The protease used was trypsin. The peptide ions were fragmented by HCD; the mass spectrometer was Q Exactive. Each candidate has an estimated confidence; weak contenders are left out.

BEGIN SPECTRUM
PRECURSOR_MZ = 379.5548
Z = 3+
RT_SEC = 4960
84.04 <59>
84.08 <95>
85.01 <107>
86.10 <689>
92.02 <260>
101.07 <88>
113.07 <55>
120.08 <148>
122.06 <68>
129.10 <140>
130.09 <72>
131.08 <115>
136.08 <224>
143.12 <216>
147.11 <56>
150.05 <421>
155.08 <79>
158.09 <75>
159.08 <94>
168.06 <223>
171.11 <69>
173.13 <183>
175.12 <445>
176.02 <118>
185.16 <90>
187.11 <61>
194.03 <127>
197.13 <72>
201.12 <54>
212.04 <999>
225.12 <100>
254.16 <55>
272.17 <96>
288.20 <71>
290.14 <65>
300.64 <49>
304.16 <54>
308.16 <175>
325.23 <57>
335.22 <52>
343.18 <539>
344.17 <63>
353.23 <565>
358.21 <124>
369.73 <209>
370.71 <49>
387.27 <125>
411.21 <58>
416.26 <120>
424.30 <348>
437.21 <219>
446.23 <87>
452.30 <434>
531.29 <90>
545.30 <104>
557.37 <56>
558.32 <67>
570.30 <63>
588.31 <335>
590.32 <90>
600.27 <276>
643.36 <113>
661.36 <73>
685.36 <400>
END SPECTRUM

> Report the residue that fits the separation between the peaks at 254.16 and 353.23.
Difference 99.07, in line with valine (V) (residue mass 99.07).

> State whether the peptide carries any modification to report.
None to report.

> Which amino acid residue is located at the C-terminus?
Arginine, symbol R.

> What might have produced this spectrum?
1. RPVVPGDQLR 99%

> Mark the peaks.
175.12: y1, 288.20: y2, 416.26: y3, 531.29: y4, 588.31: y5, 685.36: y6, 343.18: y6²⁺, 254.16: b2, 353.23: b3, 452.30: b4, 158.09: y1-NH3, 570.30: y5-H2O, 335.22: b3-H2O, 325.23: a3, 424.30: a4, 84.04: Imm-Q-NH3, 86.10: Imm-L/I, 101.07: Imm-Q

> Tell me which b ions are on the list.
b2, b3 and b4.